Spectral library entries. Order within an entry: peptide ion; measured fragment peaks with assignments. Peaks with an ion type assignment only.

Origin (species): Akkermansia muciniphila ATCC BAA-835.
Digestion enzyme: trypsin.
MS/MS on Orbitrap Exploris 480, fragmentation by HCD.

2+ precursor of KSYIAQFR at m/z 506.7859
101.071 [16] [imm. Q], 101.107 [6] [a1], 136.076 [57] [imm. Y], 175.119 [8] [y1]
198.124 [16] [b2-18], 216.135 [42] [b2], 273.160 [4] [b5-18^2+], 450.247 [7] [y3]
497.779 [8] [p-18^2+], 498.271 [11] [p-17^2+], 521.285 [33] [y4], 634.372 [22] [y5]
797.429 [53] [y6], 867.446 [5] [y7-17], 884.462 [100] [y7]
ID confidence: highly likely, 90%

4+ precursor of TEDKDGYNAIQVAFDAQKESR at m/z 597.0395
101.071 [20] [imm. Q], 102.055 [7] [imm. E], 120.081 [27] [imm. F], 136.075 [22] [imm. Y]
157.133 [16] [int AI-28], 171.113 [8] [int VA], 175.119 [9] [y1], 185.130 [7] [int AI]
200.139 [26] [int QV-28], 203.103 [24] [a2], 228.134 [12] [int QV], 231.097 [22] [b2]
242.150 [16] [int IQ], 262.151 [23] [y2], 299.172 [11] [int NAI], 334.137 [8] [int AFD]
359.696 [10] [y6^2+], 391.192 [11] [y3], 417.208 [15] [y7^2+], 453.677 [19] [b8-17^2+]
462.190 [18] [b8^2+], 489.198 [8] [b9-17^2+], 490.743 [33] [y8^2+], 497.710 [14] [b9^2+]
519.286 [17] [y4], 526.262 [62] [y9^2+], 575.796 [53] [y10^2+], 630.819 [48] [y11-18^2+]
631.314 [100] [y11-17^2+], 639.825 [42] [y11^2+], 647.351 [13] [y5], 696.369 [22] [y12^2+]
718.383 [32] [y6], 722.877 [21] [y13-18^2+], 809.333 [16] [b7], 833.410 [36] [y7]
923.372 [13] [b8], 977.390 [11] [b9-17], 980.472 [54] [y8], 994.411 [38] [b9]
1051.517 [50] [y9], 1150.578 [13] [y10]
ID confidence: almost certain, 99%

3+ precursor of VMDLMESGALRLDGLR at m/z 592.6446
104.053 [5] [imm. M], 173.114 [1] [y3^2+], 175.119 [5] [y1], 203.121 [35] [a2]
231.116 [8] [b2], 345.224 [18] [y3], 346.143 [15] [b3], 360.157 [5] [int MDL]
431.232 [2] [a4], 459.225 [2] [b4], 485.794 [3] [y9^2+], 529.308 [16] [y10^2+]
584.821 [2] [y11-18^2+], 659.349 [37] [y12^2+], 706.884 [1] [y13-18^2+], 715.892 [34] [y13^2+]
764.399 [4] [y14-18^2+], 773.406 [100] [y14^2+], 829.924 [1] [y15-18^2+], 838.926 [31] [y15^2+]
953.548 [2] [y9-17], 1040.588 [3] [y10-17], 1169.634 [2] [y11-17]
ID confidence: almost certain, 99%

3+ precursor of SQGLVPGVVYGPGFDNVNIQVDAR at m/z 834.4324
101.071 [5] [imm. Q], 120.081 [16] [imm. F], 127.087 [5] [int PG-28], 136.075 [26] [imm. Y]
143.118 [5] [int GL-28], 155.082 [20] [int PG], 171.113 [8] [int GL], 175.119 [13] [y1]
216.098 [31] [b2], 246.156 [62] [y2], 254.150 [36] [int VPG], 270.182 [11] [int GLV]
273.119 [52] [b3], 302.150 [5] [int PGF], 353.218 [37] [int VPGV], 358.209 [36] [a4]
361.183 [25] [y3], 368.194 [12] [b4-18], 369.176 [7] [b4-17], 386.203 [61] [b4]
457.277 [28] [a5], 460.253 [21] [y4], 467.263 [17] [b5-18], 468.249 [14] [b5-17]
485.272 [48] [b5], 516.282 [21] [int PGVVY], 571.288 [5] [y5-17], 573.306 [17] [int PGVVYG]
588.312 [61] [y5], 639.351 [11] [b7], 701.395 [28] [y6], 714.349 [7] [y13-17^2+]
721.390 [6] [b8-17], 722.862 [45] [y13^2+], 738.414 [29] [b8], 751.377 [30] [y14^2+]
798.409 [7] [y7-17], 815.437 [100] [y7], 837.485 [16] [b9], 914.507 [23] [y8]
999.998 [9] [y19-18^2+], 1009.014 [41] [y19^2+], 1028.549 [31] [y9], 1057.564 [9] [b11]
1143.576 [37] [y10], 1290.651 [10] [y11], 1347.666 [10] [y12], 1444.724 [27] [y13]
1501.738 [30] [y14], 1664.800 [15] [y15]
ID confidence: almost certain, 99%